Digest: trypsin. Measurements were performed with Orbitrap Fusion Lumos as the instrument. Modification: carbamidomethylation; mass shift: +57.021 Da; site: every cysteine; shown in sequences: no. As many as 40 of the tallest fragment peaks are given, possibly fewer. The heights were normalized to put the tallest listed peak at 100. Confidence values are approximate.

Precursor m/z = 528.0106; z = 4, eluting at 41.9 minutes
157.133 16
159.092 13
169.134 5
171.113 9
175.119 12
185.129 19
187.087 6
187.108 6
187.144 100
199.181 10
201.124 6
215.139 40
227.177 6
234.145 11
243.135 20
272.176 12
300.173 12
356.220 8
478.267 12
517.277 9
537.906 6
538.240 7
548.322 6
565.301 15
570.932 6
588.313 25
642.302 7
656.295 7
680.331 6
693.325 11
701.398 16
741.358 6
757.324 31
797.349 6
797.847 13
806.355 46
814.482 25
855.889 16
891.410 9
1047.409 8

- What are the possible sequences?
  TLLAVGGWNHENHN[+0.9840]SPFSK (confidence 0.90)

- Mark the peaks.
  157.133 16 int. LA-CO
159.092 13 imm W
169.134 5 ?
171.113 9 int. AV
175.119 12 ?
185.129 19 int. LA
187.087 6 ?
187.108 6 ?
187.144 100 a2
199.181 10 int. LL-CO
201.124 6 ?
215.139 40 b2
227.177 6 int. LL
234.145 11 y2
243.135 20 ?
272.176 12 ?
300.173 12 ?
356.220 8 ?
478.267 12 y4
517.277 9 ?
537.906 6 y14+++
538.240 7 y14+++ M+1
548.322 6 ?
565.301 15 y5
570.932 6 y15+++
588.313 25 ?
642.302 7 ?
656.295 7 y11++
680.331 6 y6
693.325 11 ?
701.398 16 ?
741.358 6 ?
757.324 31 ?
797.349 6 y14-H2O++
797.847 13 y14-NH3++
806.355 46 y14++
814.482 25 ?
855.889 16 y15++
891.410 9 y16++
1047.409 8 ?

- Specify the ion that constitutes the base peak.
  The peak at m/z 187.144 is assigned to a2, which represents the first 2 residues (TL), charge 1+, minus CO.

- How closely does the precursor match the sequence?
  The m/z calculates to 528.0092, so the error is +2.7 ppm.

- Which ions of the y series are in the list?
  y2, y4, y5, y6, y11, y14, y15 and y16.